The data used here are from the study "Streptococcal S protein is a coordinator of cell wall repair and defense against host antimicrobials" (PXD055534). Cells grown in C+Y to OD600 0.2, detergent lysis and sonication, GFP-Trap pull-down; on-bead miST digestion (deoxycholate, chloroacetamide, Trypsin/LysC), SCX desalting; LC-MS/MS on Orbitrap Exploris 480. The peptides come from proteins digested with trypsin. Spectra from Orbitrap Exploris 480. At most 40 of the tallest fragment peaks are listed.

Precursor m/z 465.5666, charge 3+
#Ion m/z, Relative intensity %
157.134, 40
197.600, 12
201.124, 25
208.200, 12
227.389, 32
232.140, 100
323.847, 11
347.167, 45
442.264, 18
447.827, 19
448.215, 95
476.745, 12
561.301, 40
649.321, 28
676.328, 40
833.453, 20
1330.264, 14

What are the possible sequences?
AIEEIYDLTDGR (very high)

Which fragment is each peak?
y2 = 232.140; y3 = 347.167; y4 = 448.215; y5 = 561.301; y6 = 676.328; y8^2 = 476.745; a2 = 157.134

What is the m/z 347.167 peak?
The peak at m/z 347.167 is assigned to y3, which represents the last 3 residues (DGR), charge 1+.

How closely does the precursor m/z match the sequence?
The error is +3.9 ppm, given a calculated m/z of 465.5648.

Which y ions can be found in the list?
y2, y3, y4, y5, y6 and y8.